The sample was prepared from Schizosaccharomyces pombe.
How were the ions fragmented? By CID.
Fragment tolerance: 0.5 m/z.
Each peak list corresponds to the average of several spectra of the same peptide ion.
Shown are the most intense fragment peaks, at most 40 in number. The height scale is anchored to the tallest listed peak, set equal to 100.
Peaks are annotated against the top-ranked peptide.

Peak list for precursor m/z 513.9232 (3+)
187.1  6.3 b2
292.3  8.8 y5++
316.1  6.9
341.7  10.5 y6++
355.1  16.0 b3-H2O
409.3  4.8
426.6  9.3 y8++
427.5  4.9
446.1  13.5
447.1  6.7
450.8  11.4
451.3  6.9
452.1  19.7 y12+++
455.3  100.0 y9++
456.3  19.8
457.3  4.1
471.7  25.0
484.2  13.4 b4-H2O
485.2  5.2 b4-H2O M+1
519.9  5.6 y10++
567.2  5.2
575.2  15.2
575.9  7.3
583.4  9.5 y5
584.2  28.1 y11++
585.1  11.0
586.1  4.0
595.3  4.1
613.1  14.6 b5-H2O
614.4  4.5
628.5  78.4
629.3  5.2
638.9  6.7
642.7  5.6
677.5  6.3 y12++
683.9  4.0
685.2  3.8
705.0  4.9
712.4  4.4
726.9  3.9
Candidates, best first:
1. EGWEEGGLVGHITR	confident, 99%
Elemental formula: C67H102N20O22; Matched intensity: 48%; Backbone bonds with an ion: 7 of 13; Protein match: Diphosphoinositol polyphosphate phosphohydrolase aps1 (aps1, Q09790); Organism: Schizosaccharomyces pombe; Order not fixed by the main ion series: E1-G2, G7-L8, G10-R14